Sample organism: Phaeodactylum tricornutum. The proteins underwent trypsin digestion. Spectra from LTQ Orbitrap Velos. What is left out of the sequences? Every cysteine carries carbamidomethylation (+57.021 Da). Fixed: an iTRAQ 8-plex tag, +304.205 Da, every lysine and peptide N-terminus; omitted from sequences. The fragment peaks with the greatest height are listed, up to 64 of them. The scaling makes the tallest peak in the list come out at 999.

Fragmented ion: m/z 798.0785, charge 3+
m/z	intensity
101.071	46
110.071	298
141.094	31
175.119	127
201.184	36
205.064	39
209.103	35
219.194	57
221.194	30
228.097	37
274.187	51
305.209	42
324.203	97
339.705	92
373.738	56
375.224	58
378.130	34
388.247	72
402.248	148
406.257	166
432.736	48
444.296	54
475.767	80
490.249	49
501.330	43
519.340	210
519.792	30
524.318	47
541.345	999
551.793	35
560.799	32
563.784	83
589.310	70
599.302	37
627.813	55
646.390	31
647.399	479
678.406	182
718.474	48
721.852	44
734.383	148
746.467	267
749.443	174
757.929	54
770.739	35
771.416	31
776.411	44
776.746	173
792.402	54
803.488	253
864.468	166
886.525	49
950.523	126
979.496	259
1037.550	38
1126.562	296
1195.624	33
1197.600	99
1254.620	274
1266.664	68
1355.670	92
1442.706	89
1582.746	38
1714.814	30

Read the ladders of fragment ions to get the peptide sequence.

The precursor appears at m/z 798.0785 with charge 3+; its neutral mass is 2391.214 Da.

Start at 19.018 (water plus a proton) and follow the y series from the C-terminus:
y1 175.119: +156.101 = R
y2 274.187: +99.068 = V
y4 444.296: +170.109 = a gap that could be A + V, or G + L/I
y5 541.345: +97.049 = P
y6 678.406: +137.061 = H
y7 749.443: +71.037 = A
y8 864.468: +115.025 = D
y9 979.496: +115.028 = D
y10 1126.562: +147.066 = F
y11 1197.600: +71.038 = A
y12 1254.620: +57.020 = G
y13 1355.670: +101.050 = T
y14 1442.706: +87.036 = S
From the last y ion to the intact peptide (MH+): 949.51 = residues left unassigned

The b ions, taken from the N-terminus, build up from a proton (1.007):
b1 406.257: +405.250 = T with the terminal +304.21
b2 519.340: +113.083 = L/I
b3 647.399: +128.059 = Q
b4 746.467: +99.068 = V
b5 803.488: +57.021 = G
b6 950.523: +147.035 = M(+15.99)
b7 1037.550: +87.027 = S
b9 1195.624: +158.074 = a gap that could be A + S, or G + T
b10 1266.664: +71.040 = A
b? 1714.814: +448.150 = residues left unassigned

So far the sequence reads TLQVGM[Oxidation]STGAFDDAHP[170.109 Da]VR, with masses in place of the unread parts. L = Leu or Ile.

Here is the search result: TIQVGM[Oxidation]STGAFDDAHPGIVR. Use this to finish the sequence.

- GI: calculated 170.106, observed 170.109
Calculated mass 2391.216 Da; observed 2391.214 Da.

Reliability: 0.99
Labelled peaks: 175.119 = y1; 274.187 = y2; 444.296 = y4; 541.345 = y5; 678.406 = y6; 339.705 = y6 2+; 749.443 = y7; 375.224 = y7 2+; 864.468 = y8; 432.736 = y8 2+; 979.496 = y9; 490.249 = y9 2+; 1126.562 = y10; 563.784 = y10 2+; 1197.600 = y11; 599.302 = y11 2+; 1254.620 = y12; 627.813 = y12 2+; 1355.670 = y13; 1442.706 = y14; 721.852 = y14 2+; 406.257 = b1; 519.340 = b2; 647.399 = b3; 746.467 = b4; 803.488 = b5; 950.523 = b6; 1037.550 = b7; 1195.624 = b9; 1266.664 = b10; 1714.814 = b14; 524.318 = y5-NH3; 501.330 = b2-H2O; 886.525 = b6-CH4SO; 718.474 = a4; 776.746 = prec-CH4SO 3+; 792.402 = prec-NH3 3+; 205.064 = internal GM[Oxidation]; 209.103 = internal AH; 378.130 = internal FDD; 101.071 = immonium Q; 110.071 = immonium H; 305.209 = cleaved tag